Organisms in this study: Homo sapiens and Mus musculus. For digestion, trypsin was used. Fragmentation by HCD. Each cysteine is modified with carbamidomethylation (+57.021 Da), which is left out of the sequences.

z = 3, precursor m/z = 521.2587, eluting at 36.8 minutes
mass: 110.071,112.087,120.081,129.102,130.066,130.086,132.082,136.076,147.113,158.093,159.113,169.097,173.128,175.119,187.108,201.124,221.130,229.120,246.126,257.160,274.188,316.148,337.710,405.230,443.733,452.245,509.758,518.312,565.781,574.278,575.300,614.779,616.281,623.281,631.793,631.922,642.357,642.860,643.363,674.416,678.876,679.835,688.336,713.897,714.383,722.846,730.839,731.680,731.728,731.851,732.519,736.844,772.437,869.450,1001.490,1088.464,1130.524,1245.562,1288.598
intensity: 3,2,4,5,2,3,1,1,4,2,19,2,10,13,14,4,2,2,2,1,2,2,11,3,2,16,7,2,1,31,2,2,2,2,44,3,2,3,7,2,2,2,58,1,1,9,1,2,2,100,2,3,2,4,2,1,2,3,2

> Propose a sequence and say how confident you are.
1. VSLDEDNDRLMVR 0.99

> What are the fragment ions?
175.119 → y1 +R
274.188 → y2 +V
405.230 → y3 +M
518.312 → y4 +L
674.416 → y5 +R
337.710 → y5++
452.245 → y7++ +ND
509.758 → y8++ +D
574.278 → y9++ +E
631.793 → y10++ +D
688.336 → y11++ +L
731.851 → y12++ +S
187.108 → b2 +VS
158.093 → y1-NH3
257.160 → y2-NH3
443.733 → y7-NH3++
1001.490 → y8-NH3
1130.524 → y9-NH3
1245.562 → y10-NH3
623.281 → y10-NH3++
722.846 → y12-H2O++
169.097 → b2-H2O
159.113 → a2
173.128 → int. SL-CO
201.124 → int. SL
229.120 → int. LD
316.148 → int. SLD
112.087 → imm(R-NH3)

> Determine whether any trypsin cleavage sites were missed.
Yes, 1; the enzyme did not cut after R9.

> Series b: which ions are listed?
b2.